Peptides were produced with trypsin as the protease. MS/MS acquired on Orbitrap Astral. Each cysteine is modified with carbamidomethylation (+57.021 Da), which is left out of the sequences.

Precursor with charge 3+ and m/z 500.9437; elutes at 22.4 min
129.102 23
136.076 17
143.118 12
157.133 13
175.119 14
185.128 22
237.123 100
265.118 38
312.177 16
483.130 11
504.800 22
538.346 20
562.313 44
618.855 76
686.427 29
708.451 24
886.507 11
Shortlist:
* TYIDGDKGILLHR, probability 99%
Mods: none
Matched intensity: 75%
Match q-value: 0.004
Fragment matches: 136.076 imm Y, 175.119 y1, 237.123 a2, 265.118 b2, 312.177 y2, 504.800 y9++, 538.346 y4, 562.313 y10++, 618.855 y11++, 708.451 y6